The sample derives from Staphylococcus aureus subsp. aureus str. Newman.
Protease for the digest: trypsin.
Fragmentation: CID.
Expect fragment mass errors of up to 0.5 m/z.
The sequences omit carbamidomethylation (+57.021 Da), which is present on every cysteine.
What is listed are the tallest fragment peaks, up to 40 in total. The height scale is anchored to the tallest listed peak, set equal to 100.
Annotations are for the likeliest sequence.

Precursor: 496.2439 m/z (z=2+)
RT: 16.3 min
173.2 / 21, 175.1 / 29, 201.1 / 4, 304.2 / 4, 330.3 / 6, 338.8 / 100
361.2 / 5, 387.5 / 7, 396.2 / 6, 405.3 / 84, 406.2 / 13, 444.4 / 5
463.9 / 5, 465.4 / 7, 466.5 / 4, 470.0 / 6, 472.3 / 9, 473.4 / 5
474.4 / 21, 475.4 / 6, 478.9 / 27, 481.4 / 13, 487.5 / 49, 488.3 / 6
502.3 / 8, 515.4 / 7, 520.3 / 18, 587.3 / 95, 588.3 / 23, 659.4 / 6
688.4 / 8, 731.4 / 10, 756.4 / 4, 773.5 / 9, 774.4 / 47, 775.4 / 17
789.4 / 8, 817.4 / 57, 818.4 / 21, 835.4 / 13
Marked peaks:
173.2 a2
175.1 y1
201.1 b2
304.2 y2
338.8 y5 2+
396.2 y6 2+
405.3 y3
406.2 y3 iso1
472.3 b4
487.5 parent-H2O 2+
502.3 y4-H2O
520.3 y4
587.3 b5
588.3 b5 iso1
659.4 y5-NH3
688.4 b6
773.5 y6-H2O
774.4 y6-NH3
775.4 y6-NH3 iso1
789.4 a7
817.4 b7
818.4 b7 iso1
Putative IDs:
  SIDRDTER - 99%
Precursor mass error: +0.2 ppm
Bonds covered: 6 of 7
Protein: Small ribosomal subunit protein bS1 (rpsA, Q99U14)
Residues whose order the peaks leave open: S1-I2